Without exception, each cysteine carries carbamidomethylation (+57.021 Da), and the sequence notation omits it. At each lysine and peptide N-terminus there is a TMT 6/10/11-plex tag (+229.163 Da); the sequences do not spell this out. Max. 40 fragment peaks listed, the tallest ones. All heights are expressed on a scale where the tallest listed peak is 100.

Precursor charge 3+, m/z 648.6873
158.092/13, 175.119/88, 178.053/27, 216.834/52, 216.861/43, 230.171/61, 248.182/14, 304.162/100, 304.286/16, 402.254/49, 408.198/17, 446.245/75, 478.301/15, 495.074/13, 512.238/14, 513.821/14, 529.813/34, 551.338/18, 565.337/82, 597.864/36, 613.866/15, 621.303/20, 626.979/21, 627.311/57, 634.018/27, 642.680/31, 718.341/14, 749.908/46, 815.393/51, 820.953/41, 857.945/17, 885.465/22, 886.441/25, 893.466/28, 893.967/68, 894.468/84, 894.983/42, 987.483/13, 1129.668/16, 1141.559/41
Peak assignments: 175.119 y(1)+, 304.162 y(2)+, 718.341 y(6)+, 815.393 y(7)+, 408.198 y(7)++, 886.441 y(8)+, 987.483 y(9)+, 1141.559 y(11)+, 749.908 y(12)++, 446.245 b(2)+, 402.254 b(3)++, 529.813 b(6)++, 1129.668 b(7)+, 565.337 b(7)++, 613.866 b(8)++, 820.953 b(12)++, 885.465 b(13)++, 158.092 y(1)-NH3+, 642.680 prec-H2O+++, 512.238 internal PPSTE, 230.171 intact tag
Ranking:
1) TDKPGTAPPSTEER - secure
Elemental formula: C77[13C]8H140N20[15N]2O29 | Calculated monoisotopic mass: 1943.0366 Da | Mass error: +1.8 ppm | Cleavages seen: 8 of 13 | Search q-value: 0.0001 | Precursor neutral mass: 1943.040 Da | Residues whose order the peaks leave open: T1-D2, P4-G5, P9-E12

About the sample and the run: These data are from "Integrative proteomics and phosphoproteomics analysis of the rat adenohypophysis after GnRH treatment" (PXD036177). Sample species: Rattus norvegicus. The digesting enzyme was trypsin. Mass spectrometer Q Exactive HF, fragmentation HCD.